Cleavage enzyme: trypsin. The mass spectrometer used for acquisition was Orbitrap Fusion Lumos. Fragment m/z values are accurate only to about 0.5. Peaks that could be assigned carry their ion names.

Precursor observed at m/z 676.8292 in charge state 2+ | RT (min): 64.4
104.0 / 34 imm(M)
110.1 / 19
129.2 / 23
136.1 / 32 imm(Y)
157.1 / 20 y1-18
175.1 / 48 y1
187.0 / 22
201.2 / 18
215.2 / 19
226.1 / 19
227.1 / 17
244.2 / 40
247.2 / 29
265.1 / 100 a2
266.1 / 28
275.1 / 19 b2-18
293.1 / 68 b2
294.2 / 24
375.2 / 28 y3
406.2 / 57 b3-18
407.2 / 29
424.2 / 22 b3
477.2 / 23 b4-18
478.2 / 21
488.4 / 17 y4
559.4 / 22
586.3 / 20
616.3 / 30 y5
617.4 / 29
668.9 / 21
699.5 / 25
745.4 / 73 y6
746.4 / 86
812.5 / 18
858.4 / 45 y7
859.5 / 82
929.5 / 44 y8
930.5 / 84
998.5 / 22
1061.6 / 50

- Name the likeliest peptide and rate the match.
  EYMAIEQLAER
ID confidence: 99%
Other possibilities: -

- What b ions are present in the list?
  b2 and b3.

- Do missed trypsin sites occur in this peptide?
  Zero.

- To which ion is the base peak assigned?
  Peak at m/z 265.1, assigned a2: the first 2 residues (EY), charge 1+, minus CO.

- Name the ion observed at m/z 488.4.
  The identity of the m/z 488.4 peak is y4: the last 4 residues (LAER), charge 1+.